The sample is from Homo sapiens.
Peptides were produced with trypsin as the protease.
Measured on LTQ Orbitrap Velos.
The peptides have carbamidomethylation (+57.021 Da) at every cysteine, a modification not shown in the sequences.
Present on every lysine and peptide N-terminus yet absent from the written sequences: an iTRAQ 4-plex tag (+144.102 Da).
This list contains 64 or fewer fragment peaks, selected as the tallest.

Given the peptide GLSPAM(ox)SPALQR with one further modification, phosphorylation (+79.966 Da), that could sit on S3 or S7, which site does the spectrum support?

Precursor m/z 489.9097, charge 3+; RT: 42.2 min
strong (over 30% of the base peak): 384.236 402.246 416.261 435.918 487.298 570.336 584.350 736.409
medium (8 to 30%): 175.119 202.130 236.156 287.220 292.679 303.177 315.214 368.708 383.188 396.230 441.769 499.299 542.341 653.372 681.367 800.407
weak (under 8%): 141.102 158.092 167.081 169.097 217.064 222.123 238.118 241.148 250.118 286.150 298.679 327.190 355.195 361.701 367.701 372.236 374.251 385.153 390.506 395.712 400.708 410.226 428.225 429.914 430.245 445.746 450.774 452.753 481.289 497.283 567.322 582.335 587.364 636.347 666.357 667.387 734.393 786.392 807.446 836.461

Checked against b3 at 402.246, b4 at 499.299 and b5 at 570.336: S7 fits, no fit for S3. The modification lies on S7, hence GLSPAM(ox)S(ph)PALQR.

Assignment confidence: 99%
Ion assignments: y1 +R at 175.119, y2 +Q at 303.177, y3 +L at 416.261, y4 +A at 487.298, y5 +P at 584.350, y5^2+ at 292.679, b1 +G at 202.130, b2 +L at 315.214, b3 +S at 402.246, b4 +P at 499.299, b5 +A at 570.336, y1-NH3 at 158.092, y2-NH3 at 286.150, y5-NH3 at 567.322, y6-H3PO4 at 653.372, y6-H3PO4^2+ at 327.190, y7-H3PO4 at 800.407, y7-H3PO4^2+ at 400.708, b3-H2O at 384.236, b4-H2O at 481.289, b7-H3PO4 at 786.392, a2 at 287.220, a3 at 374.251, a5 at 542.341, internal-PA-CO at 141.102, internal-PA at 169.097